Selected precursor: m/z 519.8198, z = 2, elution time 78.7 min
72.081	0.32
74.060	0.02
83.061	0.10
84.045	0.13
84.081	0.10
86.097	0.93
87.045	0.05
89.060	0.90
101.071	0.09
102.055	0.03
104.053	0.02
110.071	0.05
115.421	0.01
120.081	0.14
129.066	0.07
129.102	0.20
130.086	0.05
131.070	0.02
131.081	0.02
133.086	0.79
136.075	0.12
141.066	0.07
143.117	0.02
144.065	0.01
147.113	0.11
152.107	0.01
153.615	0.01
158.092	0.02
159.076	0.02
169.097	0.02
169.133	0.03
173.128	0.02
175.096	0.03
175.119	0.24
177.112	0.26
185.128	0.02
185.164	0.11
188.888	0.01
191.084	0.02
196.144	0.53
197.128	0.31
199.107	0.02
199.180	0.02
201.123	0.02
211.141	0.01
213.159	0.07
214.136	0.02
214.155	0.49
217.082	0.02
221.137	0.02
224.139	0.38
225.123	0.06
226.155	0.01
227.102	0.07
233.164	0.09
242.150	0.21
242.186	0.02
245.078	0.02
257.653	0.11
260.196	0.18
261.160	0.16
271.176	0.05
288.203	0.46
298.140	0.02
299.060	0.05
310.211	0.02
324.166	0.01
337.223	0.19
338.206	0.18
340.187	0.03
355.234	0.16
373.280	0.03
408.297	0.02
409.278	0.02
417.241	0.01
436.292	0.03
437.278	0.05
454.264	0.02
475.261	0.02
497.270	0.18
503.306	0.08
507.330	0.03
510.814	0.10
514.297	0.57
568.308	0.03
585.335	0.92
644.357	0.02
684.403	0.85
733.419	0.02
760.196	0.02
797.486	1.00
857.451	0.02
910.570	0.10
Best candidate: QLLVAPELR
Chance of being right: 99%
Lower-ranked matches: -
Modifications: none; Precursor mass error: +1.7 ppm; Bond coverage: 8 of 8; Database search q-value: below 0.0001; From protein: Major facilitator superfamily (MFS) profile domain-containing protein (MEDL_19721, A0A8S3REW9); Species: Mytilus edulis; Residues the ladder does not order: none
Labelled peaks: y1 175.119, y2 288.203, y3 417.241, y4 514.297, y4^2+ 257.653, y5 585.335, y6 684.403, y7 797.486, y8 910.570, b2 242.150, b3 355.234, y1-17 158.092, y2-17 271.176, y4-17 497.270, y5-17 568.308, b2-18 224.139, b2-17 225.123, b3-18 337.223, b3-17 338.206, b4-18 436.292, b4-17 437.278, b5-18 507.330, b7-18 733.419, a1 101.071, a2 214.155, p-18^2+ 510.814, internal-AP 169.097, internal-LV-28 185.164, internal-PE-28 199.107, internal-LV 213.159, internal-PE 227.102, internal-APE 298.140, internal-PEL 340.187, Imm-V 72.081, Imm-E-18 84.045, Imm-L/I 86.097, Imm-E 102.055

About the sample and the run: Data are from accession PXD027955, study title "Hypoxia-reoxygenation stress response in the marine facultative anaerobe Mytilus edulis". Sample from Mytilus edulis. Conditions of this sample: material: digestive gland mitochondria; extract: phosphoprotein enrichment; treatment: hypoxia-reoxygenation (10 min anoxia, 15 min reoxygenation). Digestion was done with trypsin. Source instrument: Q Exactive.